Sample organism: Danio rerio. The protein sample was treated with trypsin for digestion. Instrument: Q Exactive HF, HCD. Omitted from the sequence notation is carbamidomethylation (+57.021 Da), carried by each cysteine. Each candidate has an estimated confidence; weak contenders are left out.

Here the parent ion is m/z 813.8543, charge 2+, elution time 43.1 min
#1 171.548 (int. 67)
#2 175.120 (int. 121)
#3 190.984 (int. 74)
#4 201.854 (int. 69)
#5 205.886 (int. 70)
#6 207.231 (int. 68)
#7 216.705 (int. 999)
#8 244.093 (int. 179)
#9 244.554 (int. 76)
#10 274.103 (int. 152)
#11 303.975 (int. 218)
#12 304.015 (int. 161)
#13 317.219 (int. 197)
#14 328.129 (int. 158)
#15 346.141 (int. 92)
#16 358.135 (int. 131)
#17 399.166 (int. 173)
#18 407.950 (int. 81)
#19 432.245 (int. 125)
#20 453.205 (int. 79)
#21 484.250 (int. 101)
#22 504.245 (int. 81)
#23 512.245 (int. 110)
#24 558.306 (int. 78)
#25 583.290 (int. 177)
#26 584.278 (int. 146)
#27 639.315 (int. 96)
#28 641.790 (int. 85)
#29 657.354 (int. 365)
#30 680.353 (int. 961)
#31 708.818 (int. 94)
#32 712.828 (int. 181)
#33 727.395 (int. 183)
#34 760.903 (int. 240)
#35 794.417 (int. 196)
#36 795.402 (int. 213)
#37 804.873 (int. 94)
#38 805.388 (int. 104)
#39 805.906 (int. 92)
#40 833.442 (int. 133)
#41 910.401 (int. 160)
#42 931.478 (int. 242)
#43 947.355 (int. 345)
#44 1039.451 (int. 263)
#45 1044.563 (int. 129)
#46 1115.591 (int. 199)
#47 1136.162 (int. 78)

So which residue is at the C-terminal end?
R (arginine).

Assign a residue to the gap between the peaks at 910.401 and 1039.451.
Between the peaks lies a gap of 129.050, matching glutamate (E), for which the residue mass is 129.043.

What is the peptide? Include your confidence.
SDAADKEDDPNFFR, probability 0.99

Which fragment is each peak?
175.120	y1+
680.353	y5+
910.401	y7+
1039.451	y8+
584.278	y9++
641.790	y10++
712.828	y12++
274.103	b3+
947.355	b9+

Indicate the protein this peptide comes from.
glutamate dehydrogenase [NAD(P)(+)] (glud1b, Q6P3L9), residues 39 to 52.

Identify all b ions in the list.
b3 and b9.

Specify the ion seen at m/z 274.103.
It is b3+ at m/z 274.103: the first 3 residues (SDA), charge 1+.

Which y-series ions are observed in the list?
y1, y5, y7, y8, y9, y10 and y12.